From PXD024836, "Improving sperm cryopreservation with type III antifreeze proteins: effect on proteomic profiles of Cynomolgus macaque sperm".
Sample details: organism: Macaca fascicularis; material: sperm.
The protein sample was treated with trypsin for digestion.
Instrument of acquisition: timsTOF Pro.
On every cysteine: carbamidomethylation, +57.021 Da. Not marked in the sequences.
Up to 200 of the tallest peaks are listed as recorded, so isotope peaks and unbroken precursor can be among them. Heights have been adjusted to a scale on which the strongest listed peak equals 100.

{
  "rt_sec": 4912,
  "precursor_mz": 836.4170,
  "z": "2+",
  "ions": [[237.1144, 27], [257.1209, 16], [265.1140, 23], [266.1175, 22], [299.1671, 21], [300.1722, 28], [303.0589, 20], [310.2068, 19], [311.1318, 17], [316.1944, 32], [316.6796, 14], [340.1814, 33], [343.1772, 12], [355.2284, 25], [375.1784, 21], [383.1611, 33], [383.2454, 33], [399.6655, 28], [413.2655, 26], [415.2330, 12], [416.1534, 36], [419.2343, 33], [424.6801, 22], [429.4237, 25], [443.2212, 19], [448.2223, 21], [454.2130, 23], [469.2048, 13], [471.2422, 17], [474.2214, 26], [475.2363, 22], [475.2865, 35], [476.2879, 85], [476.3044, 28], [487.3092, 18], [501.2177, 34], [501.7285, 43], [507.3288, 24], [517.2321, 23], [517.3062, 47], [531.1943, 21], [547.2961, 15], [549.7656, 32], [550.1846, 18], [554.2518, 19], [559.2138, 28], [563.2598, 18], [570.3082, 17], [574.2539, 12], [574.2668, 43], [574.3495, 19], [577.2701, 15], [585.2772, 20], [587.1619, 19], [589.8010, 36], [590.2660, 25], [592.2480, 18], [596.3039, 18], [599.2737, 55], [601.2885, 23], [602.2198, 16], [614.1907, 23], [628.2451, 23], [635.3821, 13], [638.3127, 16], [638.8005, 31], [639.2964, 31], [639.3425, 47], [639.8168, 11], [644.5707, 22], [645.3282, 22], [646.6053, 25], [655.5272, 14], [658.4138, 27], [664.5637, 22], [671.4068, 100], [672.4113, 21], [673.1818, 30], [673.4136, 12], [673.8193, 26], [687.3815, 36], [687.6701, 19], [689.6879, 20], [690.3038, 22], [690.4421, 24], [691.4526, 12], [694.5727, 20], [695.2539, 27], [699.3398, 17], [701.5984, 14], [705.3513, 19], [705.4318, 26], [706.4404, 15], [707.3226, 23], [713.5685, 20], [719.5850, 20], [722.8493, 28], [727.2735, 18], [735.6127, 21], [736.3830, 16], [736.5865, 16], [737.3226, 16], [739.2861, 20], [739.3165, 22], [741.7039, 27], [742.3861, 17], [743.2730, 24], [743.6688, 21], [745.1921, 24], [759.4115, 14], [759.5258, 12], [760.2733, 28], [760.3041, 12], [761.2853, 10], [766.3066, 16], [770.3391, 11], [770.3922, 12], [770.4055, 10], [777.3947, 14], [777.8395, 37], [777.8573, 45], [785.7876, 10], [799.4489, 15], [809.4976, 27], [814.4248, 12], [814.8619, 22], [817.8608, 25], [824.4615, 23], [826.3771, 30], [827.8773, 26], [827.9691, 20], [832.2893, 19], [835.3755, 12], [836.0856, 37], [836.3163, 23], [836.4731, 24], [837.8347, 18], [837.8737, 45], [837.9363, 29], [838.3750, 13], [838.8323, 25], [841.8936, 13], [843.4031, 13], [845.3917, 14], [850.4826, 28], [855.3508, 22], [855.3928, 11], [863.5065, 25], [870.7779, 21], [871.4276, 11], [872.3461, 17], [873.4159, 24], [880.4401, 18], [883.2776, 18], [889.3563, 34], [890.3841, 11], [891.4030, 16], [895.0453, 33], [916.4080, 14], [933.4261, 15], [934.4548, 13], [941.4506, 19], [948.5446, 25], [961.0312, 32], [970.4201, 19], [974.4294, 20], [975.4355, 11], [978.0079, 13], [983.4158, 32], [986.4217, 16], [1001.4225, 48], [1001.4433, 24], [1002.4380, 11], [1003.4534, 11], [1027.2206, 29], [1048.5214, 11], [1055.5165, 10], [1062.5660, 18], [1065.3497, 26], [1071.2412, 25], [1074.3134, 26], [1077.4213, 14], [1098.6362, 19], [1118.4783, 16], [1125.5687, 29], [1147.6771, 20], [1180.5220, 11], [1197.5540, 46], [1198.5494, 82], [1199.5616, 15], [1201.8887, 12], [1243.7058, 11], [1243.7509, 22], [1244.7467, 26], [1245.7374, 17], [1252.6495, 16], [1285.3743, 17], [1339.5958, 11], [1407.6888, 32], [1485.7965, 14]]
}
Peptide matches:
1. TYYMSGGLQPVPIVF, medium
Explained peaks: b2 at 265.1140, y4 at 475.2865, b4 at 559.2138, y5 at 574.3495, b5-H2O at 628.2451, y6 at 671.4068, y6 isotope at 672.4113, y6 2nd isotope at 673.4136, b7 at 760.3041, y7 at 799.4489, b8-H2O at 855.3508, b9-H2O at 983.4158, b9 at 1001.4433, b9 isotope at 1002.4380, b11-NH3 at 1180.5220, b11 at 1197.5540, b13 at 1407.6888